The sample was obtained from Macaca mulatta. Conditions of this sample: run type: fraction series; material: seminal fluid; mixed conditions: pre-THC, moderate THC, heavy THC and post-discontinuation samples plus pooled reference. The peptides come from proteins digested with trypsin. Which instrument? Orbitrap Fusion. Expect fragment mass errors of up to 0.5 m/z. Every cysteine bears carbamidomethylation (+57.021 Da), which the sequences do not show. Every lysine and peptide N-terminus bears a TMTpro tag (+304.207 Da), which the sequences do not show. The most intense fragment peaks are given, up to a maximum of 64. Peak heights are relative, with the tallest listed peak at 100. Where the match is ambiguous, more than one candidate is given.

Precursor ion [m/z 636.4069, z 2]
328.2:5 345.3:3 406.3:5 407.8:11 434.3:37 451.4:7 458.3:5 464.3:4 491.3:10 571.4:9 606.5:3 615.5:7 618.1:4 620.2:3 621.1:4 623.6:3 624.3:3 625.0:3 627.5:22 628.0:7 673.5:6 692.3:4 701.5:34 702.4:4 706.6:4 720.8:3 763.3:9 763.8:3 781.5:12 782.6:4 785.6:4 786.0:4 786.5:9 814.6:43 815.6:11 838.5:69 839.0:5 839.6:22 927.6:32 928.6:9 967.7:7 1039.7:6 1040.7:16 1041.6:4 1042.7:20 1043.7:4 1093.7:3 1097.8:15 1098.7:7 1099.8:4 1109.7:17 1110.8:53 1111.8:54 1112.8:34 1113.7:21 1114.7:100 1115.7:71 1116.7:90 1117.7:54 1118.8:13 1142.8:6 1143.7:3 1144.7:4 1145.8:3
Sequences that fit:
* EGPILILGR (confidence 99%)
Modified residues: only the fixed ones
Mass error: +4.6 ppm
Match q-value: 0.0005
Measured neutral mass: 1270.799 Da
Annotated peaks:
328.2 5 y3-NH3
345.3 3 y3
406.3 5 a1
407.8 11 none
434.3 37 b1
451.4 7 none
458.3 5 y4
464.3 4 none
491.3 10 b2
571.4 9 y5
606.5 3 none
615.5 7 none
618.1 4 none
620.2 3 none
621.1 4 none
623.6 3 none
624.3 3 none
625.0 3 none
627.5 22 p-H2O++
628.0 7 none
673.5 6 a4
692.3 4 none
701.5 34 b4
702.4 4 b4 isotope
706.6 4 none
720.8 3 none
763.3 9 none
763.8 3 none
781.5 12 y7
782.6 4 y7 isotope
785.6 4 none
786.0 4 none
786.5 9 none
814.6 43 b5
815.6 11 b5 isotope
838.5 69 y8
839.0 5 none
839.6 22 none
927.6 32 b6
928.6 9 b6 isotope
967.7 7 none
1039.7 6 none
1040.7 16 b7
1041.6 4 b7 isotope
1042.7 20 none
1043.7 4 none
1093.7 3 none
1097.8 15 b8
1098.7 7 b8 isotope
1099.8 4 none
1109.7 17 none
1110.8 53 none
1111.8 54 none
1112.8 34 none
1113.7 21 none
1114.7 100 none
1115.7 71 none
1116.7 90 none
1117.7 54 none
1118.8 13 none
1142.8 6 none
1143.7 3 none
1144.7 4 none
1145.8 3 none